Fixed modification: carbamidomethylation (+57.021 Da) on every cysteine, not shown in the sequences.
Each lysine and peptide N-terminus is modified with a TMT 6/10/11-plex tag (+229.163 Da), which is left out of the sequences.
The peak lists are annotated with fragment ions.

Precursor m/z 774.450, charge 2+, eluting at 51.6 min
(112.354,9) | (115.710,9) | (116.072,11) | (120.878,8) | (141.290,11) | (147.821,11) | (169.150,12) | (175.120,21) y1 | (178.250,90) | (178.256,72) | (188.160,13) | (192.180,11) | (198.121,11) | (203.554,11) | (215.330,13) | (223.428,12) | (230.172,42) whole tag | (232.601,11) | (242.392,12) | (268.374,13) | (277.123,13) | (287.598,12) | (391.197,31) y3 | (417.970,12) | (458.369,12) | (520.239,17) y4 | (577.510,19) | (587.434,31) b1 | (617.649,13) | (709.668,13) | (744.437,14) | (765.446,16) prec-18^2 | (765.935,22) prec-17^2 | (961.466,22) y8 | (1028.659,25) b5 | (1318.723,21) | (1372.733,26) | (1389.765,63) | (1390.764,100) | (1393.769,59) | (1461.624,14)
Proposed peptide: KLAQEESER
Probability: 0.95
Chemical formula: C60[13C]8H116N16[15N]2O22 | Calculated mass: 1546.8721 Da | Intensity explained: 24% | Backbone bonds with an ion: 4 of 8 | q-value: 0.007 | Organism: Desulfitobacterium hafniense | Neutral mass: 1546.885 Da

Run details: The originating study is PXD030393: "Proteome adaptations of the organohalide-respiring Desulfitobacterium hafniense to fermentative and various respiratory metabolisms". The sample was sourced from Desulfitobacterium hafniense DCB-2. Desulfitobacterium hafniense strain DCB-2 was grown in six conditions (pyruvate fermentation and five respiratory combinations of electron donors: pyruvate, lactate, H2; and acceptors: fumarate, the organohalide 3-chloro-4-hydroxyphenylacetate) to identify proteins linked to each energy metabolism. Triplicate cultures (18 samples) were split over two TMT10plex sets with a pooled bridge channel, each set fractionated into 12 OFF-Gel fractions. The sample: strain: DCB-2; material: cells; extract: OFF-Gel peptide fraction; fraction: 03. Enzyme used for proteolysis: trypsin. MS/MS on Orbitrap Fusion Lumos, fragmentation by HCD.